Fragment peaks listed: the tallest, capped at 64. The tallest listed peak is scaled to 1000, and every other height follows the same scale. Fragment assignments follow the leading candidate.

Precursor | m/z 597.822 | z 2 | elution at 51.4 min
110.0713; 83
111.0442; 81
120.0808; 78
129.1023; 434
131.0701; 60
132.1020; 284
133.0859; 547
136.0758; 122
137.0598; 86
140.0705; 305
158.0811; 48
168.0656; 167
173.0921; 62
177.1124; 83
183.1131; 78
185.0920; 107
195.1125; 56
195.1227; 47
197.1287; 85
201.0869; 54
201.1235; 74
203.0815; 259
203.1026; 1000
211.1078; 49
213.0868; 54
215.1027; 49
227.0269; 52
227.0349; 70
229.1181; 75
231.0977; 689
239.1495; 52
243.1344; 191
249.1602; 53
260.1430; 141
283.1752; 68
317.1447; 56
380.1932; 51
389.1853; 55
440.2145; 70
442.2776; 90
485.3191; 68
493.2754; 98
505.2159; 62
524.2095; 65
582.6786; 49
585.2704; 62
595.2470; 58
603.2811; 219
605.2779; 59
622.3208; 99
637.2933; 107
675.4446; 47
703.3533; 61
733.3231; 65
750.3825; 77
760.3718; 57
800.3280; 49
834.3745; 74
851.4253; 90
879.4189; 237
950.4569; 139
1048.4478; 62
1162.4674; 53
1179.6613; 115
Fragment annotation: {"132.10": "y_1 +L", "243.13": "b_2 +IE", "493.28": "b_4 +IH", "622.32": "b_5 +E", "750.38": "b_6 +Q", "879.42": "b_7 +E", "440.21": "b_7^2", "950.46": "b_8 +A", "851.43": "a_7", "110.07": "imm H"}
Putative IDs:
- IEIHEQEAIL - 99%
Mods: none
Molecular formula: C53H87N13O18
Calculated monoisotopic mass: 1193.6292 Da
Bonds covered: 7 of 9
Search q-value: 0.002
Precursor neutral mass: 1193.629 Da
Stretches of unproven order: I1-E2, I3-H4

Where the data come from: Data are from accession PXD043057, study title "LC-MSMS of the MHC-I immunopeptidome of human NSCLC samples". The sample material stems from Homo sapiens. No protease step here; the peptides were measured undigested. Measured on orbitrap.